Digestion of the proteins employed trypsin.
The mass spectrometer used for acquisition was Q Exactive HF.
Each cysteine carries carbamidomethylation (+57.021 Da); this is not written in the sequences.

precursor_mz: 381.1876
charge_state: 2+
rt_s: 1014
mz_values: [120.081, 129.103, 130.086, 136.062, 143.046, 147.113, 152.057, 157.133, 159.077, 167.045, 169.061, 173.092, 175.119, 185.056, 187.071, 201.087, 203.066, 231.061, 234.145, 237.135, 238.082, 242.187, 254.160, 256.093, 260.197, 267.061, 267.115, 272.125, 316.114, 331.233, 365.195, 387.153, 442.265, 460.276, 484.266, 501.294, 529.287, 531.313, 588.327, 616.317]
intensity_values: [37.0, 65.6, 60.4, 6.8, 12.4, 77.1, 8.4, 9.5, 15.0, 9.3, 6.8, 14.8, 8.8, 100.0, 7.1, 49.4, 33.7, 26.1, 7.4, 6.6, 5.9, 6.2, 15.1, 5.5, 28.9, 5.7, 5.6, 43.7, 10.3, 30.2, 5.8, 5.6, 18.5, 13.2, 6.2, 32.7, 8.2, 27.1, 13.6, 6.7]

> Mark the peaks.
129.103 = y(1)-H2O+ | 130.086 = y(1)-NH3+ | 147.113 = y(1)+ | 203.066 = a(2)+ | 231.061 = b(2)+ | 242.187 = y(2)-H2O+ | 260.197 = y(2)+ | 272.125 = internal AEA | 316.114 = internal DAE | 331.233 = y(3)+ | 387.153 = internal DAEA | 442.265 = y(4)-H2O+ | 460.276 = y(4)+ | 531.313 = y(5)+

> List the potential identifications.
DDAEALK
Assignment confidence: 99%

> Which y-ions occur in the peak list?
y1, y2, y3, y4 and y5.

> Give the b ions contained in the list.
b2.